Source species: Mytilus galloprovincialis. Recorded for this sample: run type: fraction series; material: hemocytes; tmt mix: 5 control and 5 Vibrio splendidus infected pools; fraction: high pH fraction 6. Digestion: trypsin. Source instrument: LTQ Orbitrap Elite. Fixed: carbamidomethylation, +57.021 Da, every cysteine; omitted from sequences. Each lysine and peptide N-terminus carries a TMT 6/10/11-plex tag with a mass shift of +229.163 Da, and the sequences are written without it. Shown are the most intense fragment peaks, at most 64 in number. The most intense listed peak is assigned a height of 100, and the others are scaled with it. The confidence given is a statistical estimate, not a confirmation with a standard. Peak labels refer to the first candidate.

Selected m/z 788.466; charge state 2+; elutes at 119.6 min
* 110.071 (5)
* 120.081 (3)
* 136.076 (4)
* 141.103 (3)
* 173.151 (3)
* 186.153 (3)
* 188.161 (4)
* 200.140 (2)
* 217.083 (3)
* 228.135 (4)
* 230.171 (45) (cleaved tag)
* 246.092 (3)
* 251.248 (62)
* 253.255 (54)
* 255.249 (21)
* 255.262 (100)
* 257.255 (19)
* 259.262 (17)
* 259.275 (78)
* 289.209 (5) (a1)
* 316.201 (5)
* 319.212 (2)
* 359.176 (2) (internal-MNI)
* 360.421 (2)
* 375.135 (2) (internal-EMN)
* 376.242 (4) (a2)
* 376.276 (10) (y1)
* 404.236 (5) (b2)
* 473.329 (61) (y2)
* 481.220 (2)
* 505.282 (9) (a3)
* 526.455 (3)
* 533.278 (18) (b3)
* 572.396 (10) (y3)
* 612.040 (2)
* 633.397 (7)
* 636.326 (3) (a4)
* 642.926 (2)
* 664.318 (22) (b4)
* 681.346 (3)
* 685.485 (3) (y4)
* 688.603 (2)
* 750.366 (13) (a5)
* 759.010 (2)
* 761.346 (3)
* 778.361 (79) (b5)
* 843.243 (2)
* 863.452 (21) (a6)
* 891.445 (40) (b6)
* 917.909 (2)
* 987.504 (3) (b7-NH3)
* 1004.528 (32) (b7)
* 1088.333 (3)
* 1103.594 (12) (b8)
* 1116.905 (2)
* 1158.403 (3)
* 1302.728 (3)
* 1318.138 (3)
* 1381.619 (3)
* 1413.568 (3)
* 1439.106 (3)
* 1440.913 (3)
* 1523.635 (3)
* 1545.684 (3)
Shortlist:
1) SSEMNILVPK [99%]
Modifications: only the fixed ones | Backbone bonds with an ion: 8 of 9 | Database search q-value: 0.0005 | From protein: Adenylyl cyclase-associated protein (MGAL_10B040903, A0A8B6D2D4) | Protein positions: 348-357 | Species: Mytilus galloprovincialis | Observed mass: 1574.917 Da